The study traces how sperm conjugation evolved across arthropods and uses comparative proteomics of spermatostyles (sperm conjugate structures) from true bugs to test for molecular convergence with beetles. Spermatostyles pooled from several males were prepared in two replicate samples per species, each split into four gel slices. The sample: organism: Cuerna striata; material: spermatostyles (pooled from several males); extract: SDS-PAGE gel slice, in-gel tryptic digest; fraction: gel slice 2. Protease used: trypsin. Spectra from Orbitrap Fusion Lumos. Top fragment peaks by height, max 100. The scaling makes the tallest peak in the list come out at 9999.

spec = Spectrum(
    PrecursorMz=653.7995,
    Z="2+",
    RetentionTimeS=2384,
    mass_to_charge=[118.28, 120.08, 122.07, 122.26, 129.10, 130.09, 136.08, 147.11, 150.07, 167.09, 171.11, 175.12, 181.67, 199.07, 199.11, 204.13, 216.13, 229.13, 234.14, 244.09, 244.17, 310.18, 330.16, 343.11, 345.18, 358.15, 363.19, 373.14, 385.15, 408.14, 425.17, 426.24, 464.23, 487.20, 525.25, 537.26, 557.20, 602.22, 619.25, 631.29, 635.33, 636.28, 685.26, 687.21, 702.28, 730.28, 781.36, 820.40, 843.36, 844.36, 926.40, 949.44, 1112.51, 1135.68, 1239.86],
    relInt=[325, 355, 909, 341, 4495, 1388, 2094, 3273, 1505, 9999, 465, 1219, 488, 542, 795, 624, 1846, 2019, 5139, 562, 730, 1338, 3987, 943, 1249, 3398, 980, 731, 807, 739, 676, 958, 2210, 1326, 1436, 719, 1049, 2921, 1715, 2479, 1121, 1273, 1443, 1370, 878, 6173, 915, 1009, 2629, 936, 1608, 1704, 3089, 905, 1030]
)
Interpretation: [+57.0215]-HYEDQLTESK (50%) / H[+57.0215]YEDQLTESK (40%)
Localization is not certain.
Peak annotations, taking the likeliest candidate:
| m/z | ion |
|---|---|
| 129.10 | y1-H2O |
| 130.09 | y1-NH3 |
| 136.08 | imm Y |
| 147.11 | y1 |
| 167.09 | a1 |
| 216.13 | y2-H2O |
| 234.14 | y2 |
| 244.09 | DQ internal |
| 330.16 | a2 |
| 345.18 | y3-H2O |
| 358.15 | b2 |
| 363.19 | y3 |
| 373.14 | EDQ internal |
| 408.14 | YED internal |
| 464.23 | y4 |
| 487.20 | b3 |
| 602.22 | b4 |
| 730.28 | b5 |
| 820.40 | y7 |
| 843.36 | b6 |
| 926.40 | b7-H2O |
| 949.44 | y8 |
| 1112.51 | y9 |